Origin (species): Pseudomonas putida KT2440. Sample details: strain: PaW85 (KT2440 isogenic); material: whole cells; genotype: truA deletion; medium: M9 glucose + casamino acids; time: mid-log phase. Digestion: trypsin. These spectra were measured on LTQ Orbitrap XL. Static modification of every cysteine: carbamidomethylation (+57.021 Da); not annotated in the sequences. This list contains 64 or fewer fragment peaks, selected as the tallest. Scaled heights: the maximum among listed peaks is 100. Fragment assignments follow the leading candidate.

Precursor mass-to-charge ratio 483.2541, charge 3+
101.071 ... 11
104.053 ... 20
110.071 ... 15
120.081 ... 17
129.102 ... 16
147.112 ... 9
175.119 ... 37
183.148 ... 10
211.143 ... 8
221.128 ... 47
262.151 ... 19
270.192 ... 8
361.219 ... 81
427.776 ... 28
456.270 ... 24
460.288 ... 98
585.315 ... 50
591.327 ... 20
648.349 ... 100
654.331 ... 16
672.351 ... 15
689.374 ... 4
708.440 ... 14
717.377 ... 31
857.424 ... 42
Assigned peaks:
- 175.119: y1
- 262.151: y2
- 361.219: y3
- 460.288: y4
- 591.327: y5
- 648.349: y6
- 270.192: b2
- 456.270: b3
- 585.315: b4
- 672.351: b5
- 857.424: b7
- 654.331: b5-H2O
- 101.071: immonium Q
- 104.053: immonium M
Proposed peptides:
  RLWESQGMVVSR: 0.99
Formula: C62H102N20O18S
Theoretical neutral mass: 1446.7402 Da
Mass error: +0.2 ppm
Matched intensity: 73%
Cleavages seen: 10 of 11
Source protein: Pseudouridine synthase (rluB, A0A140FWP7)